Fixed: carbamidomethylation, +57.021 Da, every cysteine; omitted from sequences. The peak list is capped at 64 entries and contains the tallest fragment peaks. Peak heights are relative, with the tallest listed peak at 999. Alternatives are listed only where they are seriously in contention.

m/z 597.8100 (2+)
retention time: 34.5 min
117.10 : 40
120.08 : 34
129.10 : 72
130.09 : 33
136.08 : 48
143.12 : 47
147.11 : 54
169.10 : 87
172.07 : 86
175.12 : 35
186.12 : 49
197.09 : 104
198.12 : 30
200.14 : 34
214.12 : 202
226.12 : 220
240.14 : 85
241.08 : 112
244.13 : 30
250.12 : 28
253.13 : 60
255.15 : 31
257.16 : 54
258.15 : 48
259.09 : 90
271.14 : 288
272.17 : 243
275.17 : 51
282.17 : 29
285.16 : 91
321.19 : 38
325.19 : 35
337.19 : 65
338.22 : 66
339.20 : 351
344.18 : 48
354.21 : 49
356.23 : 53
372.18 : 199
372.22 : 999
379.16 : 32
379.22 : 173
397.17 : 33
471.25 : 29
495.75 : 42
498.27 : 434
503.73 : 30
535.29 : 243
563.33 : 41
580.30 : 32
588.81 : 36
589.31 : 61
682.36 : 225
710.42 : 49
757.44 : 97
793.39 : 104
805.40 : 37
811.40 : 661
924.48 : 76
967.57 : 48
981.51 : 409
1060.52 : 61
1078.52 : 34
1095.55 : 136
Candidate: VNGIEFYPQK
Est. probability: 0.99
Alternative assignments: n/a
PTMs: none | Formula: C56H83N13O16 | Calculated monoisotopic mass: 1193.6081 Da | Species: Homo sapiens | Residues whose order the peaks leave open: none
Peaks accounted for: 372.22: y3, 811.40: y6, 981.51: y8, 271.14: b3, 535.29: y4, 682.36: y5, 226.12: int(PQ), 214.12: b2, 1095.55: y9, 793.39: y6-H2O, 197.09: b2-NH3, 285.16: int(NGI), 172.07: int(NG), 924.48: y7, 129.10: y1-H2O, 253.13: b3-H2O, 257.16: y2-H2O, 147.11: y1, 275.17: y2, 186.12: a2, 354.21: y3-H2O, 258.15: y2-NH3, 136.08: immonium Y, 805.40: b7-H2O, 588.81: precursor-H2O 2+, 1078.52: y9-NH3, 120.08: immonium F, 130.09: y1-NH3, 198.12: int(PQ-CO)

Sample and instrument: The sample originates from Homo sapiens. Fragmentation = HCD.